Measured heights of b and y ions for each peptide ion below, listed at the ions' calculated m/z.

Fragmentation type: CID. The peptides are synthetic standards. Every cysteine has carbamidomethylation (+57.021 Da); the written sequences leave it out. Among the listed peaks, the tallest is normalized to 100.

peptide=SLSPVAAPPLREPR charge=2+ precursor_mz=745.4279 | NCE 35
(272.1717,50.00) = y2,
(401.2143,1.00) = y3,
(432.7561,4.00) = y7 2+,
(468.2747,3.00) = y8 2+,
(484.2766,1.00) = b5,
(503.7932,1.00) = y9 2+,
(555.3137,1.00) = b6,
(557.3154,1.00) = y4,
(601.8538,14.00) = y11 2+,
(626.3508,2.00) = b7,
(645.3699,18.99) = y12 2+,
(723.4036,1.00) = b8,
(767.4523,1.00) = y6,
(864.5050,16.00) = y7,
(935.5421,4.00) = y8,
(1006.5792,3.00) = y9,
(1089.6415,5.00) = b11,
(1202.7004,2.00) = y11,
(1218.6841,100.00) = b12,
(1315.7368,2.00) = b13

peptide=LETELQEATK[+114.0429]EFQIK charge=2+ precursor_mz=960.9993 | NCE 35
(344.1816,12.00) = b3,
(388.2554,12.00) = y3,
(473.2242,12.00) = b4,
(504.2797,4.00) = y7 2+,
(535.3239,50.00) = y4,
(586.3083,12.00) = b5,
(604.3195,4.00) = y9 2+,
(629.3197,3.00) = b10 2+,
(664.3665,58.98) = y5,
(668.3488,10.00) = y10 2+,
(693.8410,2.00) = b11 2+,
(714.3668,14.00) = b6,
(724.8908,16.00) = y11 2+,
(767.3752,14.00) = b12 2+,
(789.4121,13.00) = y12 2+,
(831.4045,26.00) = b13 2+,
(839.9360,66.02) = y13 2+,
(843.4094,26.00) = b7,
(887.9465,17.00) = b14 2+,
(904.4573,100.00) = y14 2+,
(906.5043,68.02) = y6,
(914.4465,25.00) = b8,
(1007.5520,79.98) = y7,
(1015.4942,18.99) = b9,
(1078.5891,89.01) = y8,
(1207.6317,89.01) = y9,
(1257.6321,21.00) = b10,
(1335.6903,64.01) = y10,
(1386.6747,22.00) = b11,
(1448.7744,22.00) = y11,
(1533.7432,17.00) = b12,
(1577.8170,3.00) = y12,
(1661.8018,18.99) = b13,
(1678.8646,4.00) = y13,
(1774.8857,6.00) = b14

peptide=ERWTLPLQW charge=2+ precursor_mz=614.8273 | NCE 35
(205.0972,8.00) = y1,
(286.1510,1.00) = b2,
(333.1557,6.00) = y2,
(392.2110,1.00) = b6 2+,
(448.7531,2.00) = b7 2+,
(472.2303,2.00) = b3,
(512.7823,18.01) = b8 2+,
(543.2925,100.00) = y4,
(573.2780,4.00) = b4,
(656.3766,4.00) = y5,
(686.3621,98.00) = b5,
(896.4988,11.00) = b7,
(943.5036,1.00) = y7,
(1024.5575,26.00) = b8

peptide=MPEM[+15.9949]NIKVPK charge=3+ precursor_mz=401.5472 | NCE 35
(147.1128,5.10) = y1,
(229.1005,2.04) = b2,
(236.1681,1.02) = y4 2+,
(244.1656,6.12) = y2,
(292.7101,3.06) = y5 2+,
(343.2340,6.12) = y3,
(349.7316,10.21) = y6 2+,
(358.1431,34.69) = b3,
(423.2493,1.02) = y7 2+,
(430.7039,1.02) = b7 2+,
(471.3289,10.21) = y4,
(480.2381,13.27) = b8 2+,
(487.7706,17.35) = y8 2+,
(505.1785,2.04) = b4,
(528.7645,30.62) = b9 2+,
(536.2970,100.00) = y9 2+,
(584.4130,1.02) = y5,
(619.2214,4.08) = b5

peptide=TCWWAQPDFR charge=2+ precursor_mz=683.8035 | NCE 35
(262.0856,13.00) = b2,
(322.1874,16.00) = y2,
(437.2143,1.00) = y3,
(448.1649,16.00) = b3,
(534.2671,100.00) = y4,
(553.2643,6.00) = y8 2+,
(633.2797,3.00) = y9 2+,
(634.2442,18.99) = b4,
(662.3256,35.01) = y5,
(705.2814,18.01) = b5,
(733.3628,37.01) = y6,
(833.3399,50.00) = b6,
(919.4421,33.01) = y7,
(1045.4197,6.00) = b8,
(1105.5214,50.98) = y8,
(1192.4880,4.00) = b9

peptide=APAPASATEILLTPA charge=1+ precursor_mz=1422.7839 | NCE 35
(796.3835,6.67) = b9,
(909.4677,13.33) = b10,
(1015.5670,2.22) = y10,
(1022.5517,17.77) = b11,
(1135.6357,55.57) = b12,
(1236.6835,100.00) = b13,
(1254.6940,2.22) = y13,
(1333.7362,26.66) = b14,
(1351.7467,22.22) = y14

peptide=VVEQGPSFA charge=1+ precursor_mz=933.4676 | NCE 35
(421.2082,18.99) = y4,
(456.2453,3.00) = b4,
(478.2296,31.01) = y5,
(513.2667,12.00) = b5,
(606.2882,43.99) = y6,
(610.3195,18.01) = b6,
(697.3515,10.00) = b7,
(735.3308,32.01) = y7,
(834.3992,1.00) = y8,
(844.4199,100.00) = b8